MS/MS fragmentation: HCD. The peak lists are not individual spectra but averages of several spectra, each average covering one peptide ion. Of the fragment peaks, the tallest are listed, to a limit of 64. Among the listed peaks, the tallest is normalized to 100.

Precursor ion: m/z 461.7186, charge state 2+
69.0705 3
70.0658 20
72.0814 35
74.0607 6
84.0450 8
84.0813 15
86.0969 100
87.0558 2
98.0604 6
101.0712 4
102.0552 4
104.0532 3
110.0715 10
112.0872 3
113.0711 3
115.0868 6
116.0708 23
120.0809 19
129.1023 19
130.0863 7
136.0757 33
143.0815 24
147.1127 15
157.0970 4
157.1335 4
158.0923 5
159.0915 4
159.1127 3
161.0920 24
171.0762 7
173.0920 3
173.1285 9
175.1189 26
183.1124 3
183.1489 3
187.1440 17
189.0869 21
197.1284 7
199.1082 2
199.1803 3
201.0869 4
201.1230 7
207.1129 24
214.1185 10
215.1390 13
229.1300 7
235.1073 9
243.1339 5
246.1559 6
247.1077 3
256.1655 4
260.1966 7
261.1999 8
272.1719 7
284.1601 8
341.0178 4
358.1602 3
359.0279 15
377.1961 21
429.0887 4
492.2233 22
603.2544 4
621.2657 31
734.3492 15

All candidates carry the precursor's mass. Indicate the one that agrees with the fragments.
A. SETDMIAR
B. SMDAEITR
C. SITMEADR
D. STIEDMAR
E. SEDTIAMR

Pick D, STIEDMAR.

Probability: 99%
Assignments:
ion	m/z
immonium T	74.0607
immonium E-18	84.0450
immonium L/I	86.0969
immonium E	102.0552
immonium M	104.0532
immonium R-17	112.0872
y1-17	158.0923
a2	161.0920
b2-18	171.0762
y1	175.1189
b2	189.0869
y2-17	229.1300
y2	246.1559
b3-18	284.1601
internal-IED	358.1602
y3	377.1961
y4	492.2233
y5-18	603.2544
y5	621.2657
y6	734.3492